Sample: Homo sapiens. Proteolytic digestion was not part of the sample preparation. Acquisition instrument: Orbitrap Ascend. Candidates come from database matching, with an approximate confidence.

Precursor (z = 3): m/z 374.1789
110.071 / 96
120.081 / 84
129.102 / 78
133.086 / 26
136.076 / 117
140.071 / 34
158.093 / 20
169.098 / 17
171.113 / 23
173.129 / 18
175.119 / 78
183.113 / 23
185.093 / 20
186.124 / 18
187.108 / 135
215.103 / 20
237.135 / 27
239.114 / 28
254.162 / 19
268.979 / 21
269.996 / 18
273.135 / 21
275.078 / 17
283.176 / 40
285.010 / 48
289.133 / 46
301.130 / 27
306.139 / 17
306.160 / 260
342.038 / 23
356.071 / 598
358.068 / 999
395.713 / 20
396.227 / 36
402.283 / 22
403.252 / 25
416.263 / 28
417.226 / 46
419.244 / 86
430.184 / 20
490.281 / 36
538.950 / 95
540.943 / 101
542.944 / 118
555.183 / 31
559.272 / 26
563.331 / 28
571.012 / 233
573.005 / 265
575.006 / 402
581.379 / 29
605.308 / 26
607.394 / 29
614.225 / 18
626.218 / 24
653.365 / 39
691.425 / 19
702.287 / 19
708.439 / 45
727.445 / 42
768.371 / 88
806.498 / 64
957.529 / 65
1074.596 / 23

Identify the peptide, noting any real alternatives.
NTHYDAIMR (near certain, 99%)

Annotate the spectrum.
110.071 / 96 imm H
120.081 / 84 unassigned
129.102 / 78 unassigned
133.086 / 26 unassigned
136.076 / 117 imm Y
140.071 / 34 unassigned
158.093 / 20 y1-NH3
169.098 / 17 unassigned
171.113 / 23 unassigned
173.129 / 18 unassigned
175.119 / 78 y1
183.113 / 23 unassigned
185.093 / 20 unassigned
186.124 / 18 unassigned
187.108 / 135 unassigned
215.103 / 20 unassigned
237.135 / 27 unassigned
239.114 / 28 unassigned
254.162 / 19 unassigned
268.979 / 21 unassigned
269.996 / 18 unassigned
273.135 / 21 unassigned
275.078 / 17 unassigned
283.176 / 40 unassigned
285.010 / 48 unassigned
289.133 / 46 y2-NH3
301.130 / 27 unassigned
306.139 / 17 unassigned
306.160 / 260 y2
342.038 / 23 unassigned
356.071 / 598 unassigned
358.068 / 999 unassigned
395.713 / 20 unassigned
396.227 / 36 unassigned
402.283 / 22 unassigned
403.252 / 25 unassigned
416.263 / 28 unassigned
417.226 / 46 unassigned
419.244 / 86 y3
430.184 / 20 unassigned
490.281 / 36 y4
538.950 / 95 unassigned
540.943 / 101 unassigned
542.944 / 118 unassigned
555.183 / 31 unassigned
559.272 / 26 unassigned
563.331 / 28 unassigned
571.012 / 233 unassigned
573.005 / 265 unassigned
575.006 / 402 unassigned
581.379 / 29 unassigned
605.308 / 26 y5
607.394 / 29 unassigned
614.225 / 18 b5-NH3
626.218 / 24 unassigned
653.365 / 39 unassigned
691.425 / 19 unassigned
702.287 / 19 b6
708.439 / 45 unassigned
727.445 / 42 unassigned
768.371 / 88 y6
806.498 / 64 unassigned
957.529 / 65 unassigned
1074.596 / 23 unassigned

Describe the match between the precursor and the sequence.
Taking 374.1783 as the calculated m/z, the error equals +1.6 ppm.

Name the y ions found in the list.
y1, y2, y3, y4, y5 and y6.

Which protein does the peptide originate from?
ER degradation-enhancing alpha-mannosidase-like protein 3 (EDEM3, Q9BZQ6), residues 316 to 324.